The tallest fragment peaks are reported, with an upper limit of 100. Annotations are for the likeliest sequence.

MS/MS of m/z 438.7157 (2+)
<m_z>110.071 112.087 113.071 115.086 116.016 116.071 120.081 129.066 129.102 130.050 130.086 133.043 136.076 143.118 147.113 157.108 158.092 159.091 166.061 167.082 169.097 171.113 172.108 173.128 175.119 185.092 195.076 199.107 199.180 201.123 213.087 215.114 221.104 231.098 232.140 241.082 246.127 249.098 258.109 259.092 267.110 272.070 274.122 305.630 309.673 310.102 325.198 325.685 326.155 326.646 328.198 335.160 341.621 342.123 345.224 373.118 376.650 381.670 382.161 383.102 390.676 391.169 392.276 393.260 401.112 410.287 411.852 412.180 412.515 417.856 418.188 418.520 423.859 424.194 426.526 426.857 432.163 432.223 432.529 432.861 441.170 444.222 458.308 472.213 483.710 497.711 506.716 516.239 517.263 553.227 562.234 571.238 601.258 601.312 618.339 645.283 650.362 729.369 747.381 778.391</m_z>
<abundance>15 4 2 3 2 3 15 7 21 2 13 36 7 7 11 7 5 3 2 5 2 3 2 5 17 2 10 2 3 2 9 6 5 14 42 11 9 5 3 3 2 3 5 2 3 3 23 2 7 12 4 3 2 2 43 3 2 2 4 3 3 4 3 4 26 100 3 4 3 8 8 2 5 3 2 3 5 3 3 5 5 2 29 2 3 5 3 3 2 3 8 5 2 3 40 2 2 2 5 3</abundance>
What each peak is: 112.087 = Imm-R-NH3; 133.043 = Imm-C(cam); 157.108 = y1-H2O; 158.092 = y1-NH3; 175.119 = y1; 215.114 = y2-NH3; 231.098 = a2; 232.140 = y2; 241.082 = b2-H2O; 259.092 = b2; 309.673 = y5²⁺; 328.198 = y3-NH3; 345.224 = y3; 401.112 = b3-H2O; 458.308 = y4; 601.312 = y5-NH3; 618.339 = y5; 729.369 = y6-H2O; 747.381 = y6
Best match: EEC(cam)LLGR [99%]
Calculated mass: 875.4171 Da
Mass error: -0.3 ppm
Bonds covered: 6 of 6
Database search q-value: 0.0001
Observed mass: 875.417 Da

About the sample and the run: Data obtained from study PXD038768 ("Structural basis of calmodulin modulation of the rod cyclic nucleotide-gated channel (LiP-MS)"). Species of origin: Bos taurus. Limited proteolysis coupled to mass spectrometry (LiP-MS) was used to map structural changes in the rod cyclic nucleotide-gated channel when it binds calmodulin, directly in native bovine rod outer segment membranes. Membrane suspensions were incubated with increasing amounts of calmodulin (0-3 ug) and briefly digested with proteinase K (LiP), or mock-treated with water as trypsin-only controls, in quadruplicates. Sample details: material: rod outer segment membranes. Enzyme: trypsin. The instrument was Orbitrap Exploris 480, and the fragmentation method was HCD.